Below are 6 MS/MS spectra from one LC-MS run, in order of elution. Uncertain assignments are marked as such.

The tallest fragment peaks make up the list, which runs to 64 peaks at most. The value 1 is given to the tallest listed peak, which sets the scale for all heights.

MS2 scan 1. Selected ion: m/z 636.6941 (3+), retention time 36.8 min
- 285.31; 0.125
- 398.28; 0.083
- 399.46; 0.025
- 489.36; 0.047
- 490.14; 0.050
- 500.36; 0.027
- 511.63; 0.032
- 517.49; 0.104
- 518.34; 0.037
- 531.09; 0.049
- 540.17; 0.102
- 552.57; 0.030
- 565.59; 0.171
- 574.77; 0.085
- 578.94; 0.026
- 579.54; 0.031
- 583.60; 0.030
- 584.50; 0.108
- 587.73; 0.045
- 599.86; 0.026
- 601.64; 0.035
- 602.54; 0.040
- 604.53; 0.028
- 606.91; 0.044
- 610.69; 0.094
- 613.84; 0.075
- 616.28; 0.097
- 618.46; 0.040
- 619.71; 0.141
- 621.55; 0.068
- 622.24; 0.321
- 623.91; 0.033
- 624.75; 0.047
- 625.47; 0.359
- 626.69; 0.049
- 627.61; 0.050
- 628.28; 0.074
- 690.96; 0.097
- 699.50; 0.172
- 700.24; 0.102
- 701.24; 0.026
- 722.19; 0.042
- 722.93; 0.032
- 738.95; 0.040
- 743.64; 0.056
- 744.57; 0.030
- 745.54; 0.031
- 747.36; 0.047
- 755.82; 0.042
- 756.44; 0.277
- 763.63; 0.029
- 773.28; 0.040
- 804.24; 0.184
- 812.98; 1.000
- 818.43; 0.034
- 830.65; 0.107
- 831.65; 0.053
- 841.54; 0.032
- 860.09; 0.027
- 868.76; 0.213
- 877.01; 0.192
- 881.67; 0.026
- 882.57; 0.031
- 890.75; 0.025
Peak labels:
622.24  y11-H2O(2+)
699.50  y12(2+)
285.31  b2
830.65  y7
517.49  y4
540.17  b9(2+)
398.28  b3
743.64  y6
831.65  y7 iso1
489.36  b8(2+)
518.34  y4 iso1
881.67  b15(2+)
399.46  b3 iso1
Top hit: [+57.0215]-VQLLHSQNTSLINQKK 65%

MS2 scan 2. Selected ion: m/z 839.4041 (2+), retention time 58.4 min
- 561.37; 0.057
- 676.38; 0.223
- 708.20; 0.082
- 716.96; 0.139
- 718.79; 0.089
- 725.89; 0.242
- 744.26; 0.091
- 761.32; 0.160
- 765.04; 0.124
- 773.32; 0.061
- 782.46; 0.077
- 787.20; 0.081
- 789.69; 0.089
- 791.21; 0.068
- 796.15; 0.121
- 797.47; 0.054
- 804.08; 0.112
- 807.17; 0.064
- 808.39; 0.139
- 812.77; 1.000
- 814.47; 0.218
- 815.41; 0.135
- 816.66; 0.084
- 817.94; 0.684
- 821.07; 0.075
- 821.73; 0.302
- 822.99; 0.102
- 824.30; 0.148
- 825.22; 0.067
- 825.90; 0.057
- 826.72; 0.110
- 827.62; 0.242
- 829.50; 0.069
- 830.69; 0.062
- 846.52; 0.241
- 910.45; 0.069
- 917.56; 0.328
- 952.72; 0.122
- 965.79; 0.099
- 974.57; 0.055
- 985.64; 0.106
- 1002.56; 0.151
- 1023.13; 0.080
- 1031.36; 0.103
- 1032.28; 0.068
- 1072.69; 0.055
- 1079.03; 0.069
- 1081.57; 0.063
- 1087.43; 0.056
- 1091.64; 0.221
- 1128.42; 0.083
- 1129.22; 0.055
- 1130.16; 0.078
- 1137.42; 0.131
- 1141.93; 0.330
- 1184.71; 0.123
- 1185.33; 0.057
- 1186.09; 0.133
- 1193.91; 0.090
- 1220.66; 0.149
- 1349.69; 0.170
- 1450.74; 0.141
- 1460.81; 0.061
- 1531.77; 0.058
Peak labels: no ion series assigned
Top hit: no peptide assigned

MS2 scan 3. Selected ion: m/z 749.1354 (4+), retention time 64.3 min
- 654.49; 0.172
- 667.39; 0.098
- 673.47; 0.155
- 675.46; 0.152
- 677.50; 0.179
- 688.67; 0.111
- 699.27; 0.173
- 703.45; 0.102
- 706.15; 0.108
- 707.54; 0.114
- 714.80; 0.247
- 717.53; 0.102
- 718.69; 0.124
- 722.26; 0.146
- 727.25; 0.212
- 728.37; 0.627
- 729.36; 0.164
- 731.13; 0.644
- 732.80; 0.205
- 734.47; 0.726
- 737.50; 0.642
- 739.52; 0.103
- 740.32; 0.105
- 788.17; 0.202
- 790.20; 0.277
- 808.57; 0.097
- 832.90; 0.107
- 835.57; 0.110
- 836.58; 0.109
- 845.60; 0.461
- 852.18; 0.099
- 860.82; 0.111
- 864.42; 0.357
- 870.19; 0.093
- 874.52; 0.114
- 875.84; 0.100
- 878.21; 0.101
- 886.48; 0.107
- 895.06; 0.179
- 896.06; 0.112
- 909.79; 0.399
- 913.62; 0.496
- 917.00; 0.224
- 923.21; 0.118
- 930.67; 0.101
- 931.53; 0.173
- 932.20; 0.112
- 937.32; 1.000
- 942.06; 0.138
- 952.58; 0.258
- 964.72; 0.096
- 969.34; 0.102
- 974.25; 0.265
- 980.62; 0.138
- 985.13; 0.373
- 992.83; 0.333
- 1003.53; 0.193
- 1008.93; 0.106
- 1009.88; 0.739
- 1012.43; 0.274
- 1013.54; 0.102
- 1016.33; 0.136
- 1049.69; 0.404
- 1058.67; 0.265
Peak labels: no ion series assigned
Top hit: no confident match

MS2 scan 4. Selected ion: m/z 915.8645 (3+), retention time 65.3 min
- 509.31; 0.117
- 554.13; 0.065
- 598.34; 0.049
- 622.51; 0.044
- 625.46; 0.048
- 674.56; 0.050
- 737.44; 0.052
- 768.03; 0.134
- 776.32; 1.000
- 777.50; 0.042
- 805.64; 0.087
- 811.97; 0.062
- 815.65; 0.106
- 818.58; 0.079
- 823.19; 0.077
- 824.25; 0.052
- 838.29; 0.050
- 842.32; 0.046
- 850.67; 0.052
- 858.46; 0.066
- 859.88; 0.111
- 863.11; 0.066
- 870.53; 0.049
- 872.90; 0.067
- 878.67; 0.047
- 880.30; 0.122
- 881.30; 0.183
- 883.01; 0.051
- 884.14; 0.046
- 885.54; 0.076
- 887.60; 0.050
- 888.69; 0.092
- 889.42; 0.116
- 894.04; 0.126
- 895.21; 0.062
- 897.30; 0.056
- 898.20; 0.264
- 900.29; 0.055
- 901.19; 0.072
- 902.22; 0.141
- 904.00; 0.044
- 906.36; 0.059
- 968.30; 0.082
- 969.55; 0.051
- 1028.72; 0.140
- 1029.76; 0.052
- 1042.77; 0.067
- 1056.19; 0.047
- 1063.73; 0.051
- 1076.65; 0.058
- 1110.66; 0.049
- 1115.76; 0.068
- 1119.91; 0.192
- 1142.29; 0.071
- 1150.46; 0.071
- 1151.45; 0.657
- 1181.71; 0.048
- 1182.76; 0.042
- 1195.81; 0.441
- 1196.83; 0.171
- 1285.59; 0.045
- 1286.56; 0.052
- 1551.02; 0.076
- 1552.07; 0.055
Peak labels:
776.32  y14(2+)
1195.81  b11
881.30  y24-H2O(3+) or y24-NH3(3+)
1196.83  b11 iso1
1028.72  y9
509.31  y4
859.88  b16(2+)
1551.02  y14
1115.76  y10
1552.07  y14 iso1
1029.76  y9 iso1
625.46  b5
Top hit: SK[+43.0058]RPIPISTTAPPIQSPLPVIPHQK 20% / [+43.0058]-SKRPIPISTTAPPIQSPLPVIPHQK 10%
Localization is not certain.

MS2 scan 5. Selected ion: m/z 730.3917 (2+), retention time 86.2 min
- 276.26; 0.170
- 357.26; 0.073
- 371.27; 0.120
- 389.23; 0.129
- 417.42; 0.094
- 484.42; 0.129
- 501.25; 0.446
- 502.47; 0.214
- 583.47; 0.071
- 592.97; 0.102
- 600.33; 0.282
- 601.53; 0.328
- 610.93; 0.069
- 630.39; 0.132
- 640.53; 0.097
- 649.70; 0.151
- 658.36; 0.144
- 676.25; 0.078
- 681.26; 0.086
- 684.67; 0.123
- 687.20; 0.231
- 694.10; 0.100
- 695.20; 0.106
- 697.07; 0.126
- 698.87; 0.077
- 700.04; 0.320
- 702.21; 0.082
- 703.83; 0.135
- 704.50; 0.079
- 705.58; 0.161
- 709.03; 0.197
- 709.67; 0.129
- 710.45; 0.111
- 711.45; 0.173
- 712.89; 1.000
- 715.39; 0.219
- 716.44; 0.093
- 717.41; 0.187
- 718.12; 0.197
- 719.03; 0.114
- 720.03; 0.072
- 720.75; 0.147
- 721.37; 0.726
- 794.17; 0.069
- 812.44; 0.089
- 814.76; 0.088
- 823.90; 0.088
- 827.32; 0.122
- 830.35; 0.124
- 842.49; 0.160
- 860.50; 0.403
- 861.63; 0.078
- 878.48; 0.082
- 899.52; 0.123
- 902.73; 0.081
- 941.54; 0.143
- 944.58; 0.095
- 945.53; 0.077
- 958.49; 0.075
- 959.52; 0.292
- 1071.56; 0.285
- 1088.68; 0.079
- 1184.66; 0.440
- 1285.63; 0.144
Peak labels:
721.37  precursor-H2O(2+)
501.25  b4
1184.66  b10
860.50  y7
959.52  y8
1071.56  b9
600.33  b5
711.45  b6-H2O
276.26  y2
842.49  y7-H2O
658.36  y11(2+)
1285.63  b11
941.54  y8-H2O or b8-NH3
630.39  y5
389.23  y3
830.35  b7
371.27  y3-H2O
812.44  b7-H2O
1088.68  y9
861.63  y7 iso1
958.49  b8
357.26  y6-H2O(2+)
583.47  b5-NH3
Top hit: [+43.0058]-TINEVETQILTR 90%

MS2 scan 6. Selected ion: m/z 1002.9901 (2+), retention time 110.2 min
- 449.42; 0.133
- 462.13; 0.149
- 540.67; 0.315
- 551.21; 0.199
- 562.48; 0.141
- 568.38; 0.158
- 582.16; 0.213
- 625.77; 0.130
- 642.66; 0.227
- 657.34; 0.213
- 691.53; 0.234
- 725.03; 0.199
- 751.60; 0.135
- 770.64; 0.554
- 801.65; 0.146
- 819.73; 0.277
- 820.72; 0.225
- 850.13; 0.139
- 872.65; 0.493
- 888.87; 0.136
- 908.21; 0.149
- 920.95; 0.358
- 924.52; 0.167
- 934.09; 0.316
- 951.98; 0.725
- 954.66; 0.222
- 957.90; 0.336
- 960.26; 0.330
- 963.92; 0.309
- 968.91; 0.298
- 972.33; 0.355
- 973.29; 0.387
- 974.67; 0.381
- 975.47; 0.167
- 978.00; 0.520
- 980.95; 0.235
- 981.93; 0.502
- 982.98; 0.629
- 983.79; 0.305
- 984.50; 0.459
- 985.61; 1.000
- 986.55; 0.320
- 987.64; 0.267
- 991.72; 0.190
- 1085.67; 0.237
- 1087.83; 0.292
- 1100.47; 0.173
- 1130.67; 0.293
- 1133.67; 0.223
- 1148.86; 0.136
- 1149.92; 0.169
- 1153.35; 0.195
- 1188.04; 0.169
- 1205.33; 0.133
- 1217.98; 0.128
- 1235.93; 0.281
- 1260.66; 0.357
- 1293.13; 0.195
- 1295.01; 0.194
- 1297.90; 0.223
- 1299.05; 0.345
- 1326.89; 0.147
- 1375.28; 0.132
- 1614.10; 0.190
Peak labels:
770.64  b6
920.95  y9
1235.93  y12
819.73  y8
1085.67  b9
1297.90  b11-H2O
954.66  b8-H2O
657.34  b5
1614.10  b14
801.65  y8-H2O
562.48  y6
1148.86  y11
449.42  y5
Top hit: [+43.0058]-NLQEEISDLTEQLGSTGK 90%

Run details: The sample material stems from Mus musculus. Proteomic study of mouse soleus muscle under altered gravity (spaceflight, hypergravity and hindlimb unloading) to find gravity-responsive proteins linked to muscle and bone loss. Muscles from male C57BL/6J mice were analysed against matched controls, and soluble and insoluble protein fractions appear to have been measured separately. Soleus muscle proteins, apparently split into soluble and insoluble fractions, tryptic digestion, LC-MS/MS data-dependent acquisition on LTQ Orbitrap Elite; Mascot search against UniProt, 1% FDR; label-free quantification in Progenesis. The digestion used trypsin. MS instrument: LTQ Orbitrap Elite. Low-resolution MS/MS; allow 0.5 m/z on fragment masses.